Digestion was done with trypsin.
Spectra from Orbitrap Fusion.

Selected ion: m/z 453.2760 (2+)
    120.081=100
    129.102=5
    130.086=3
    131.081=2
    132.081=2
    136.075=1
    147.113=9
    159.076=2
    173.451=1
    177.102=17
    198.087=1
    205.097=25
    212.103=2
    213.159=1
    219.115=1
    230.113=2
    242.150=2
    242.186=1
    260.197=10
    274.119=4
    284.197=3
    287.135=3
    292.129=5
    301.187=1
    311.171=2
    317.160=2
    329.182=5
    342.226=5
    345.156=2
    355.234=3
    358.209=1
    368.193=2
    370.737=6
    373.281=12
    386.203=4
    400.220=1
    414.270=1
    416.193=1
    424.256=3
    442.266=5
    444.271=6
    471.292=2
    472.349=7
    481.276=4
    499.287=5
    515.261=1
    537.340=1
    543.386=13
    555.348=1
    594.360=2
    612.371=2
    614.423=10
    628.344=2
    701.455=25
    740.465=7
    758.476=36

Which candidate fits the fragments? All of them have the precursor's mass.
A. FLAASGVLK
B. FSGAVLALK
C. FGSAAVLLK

The answer is C. For the b and y ions, the match counts are 3 for A, 6 for B and 10 for C.

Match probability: 0.99
Annotation:
  120.08 Imm-F
  758.48 y8
  701.46 y7
  205.10 b2
  177.10 a2
  543.39 y5
  373.28 y3
  614.42 y6
  260.20 y2
  147.11 y1
  740.47 y8-H2O
  472.35 y4
  370.74 y8-H2O^2
  444.27 parent-H2O^2
  342.23 y7-H2O^2
  329.18 internal-SAAV
  292.13 b3
  129.10 y1-H2O
  274.12 b3-H2O
  130.09 y1-NH3
  284.20 internal-AVL
  287.14 internal-GSAA
  355.23 internal-AAVL
  230.11 internal-SAA
  242.15 internal-AAV
  131.08 internal-SA-CO
  159.08 internal-SA
  212.10 internal-SAA-H2O
  628.34 b7-H2O
  345.16 b4-H2O
  515.26 b6-H2O
  242.19 y2-H2O
  213.16 internal-VL
  416.19 b5-H2O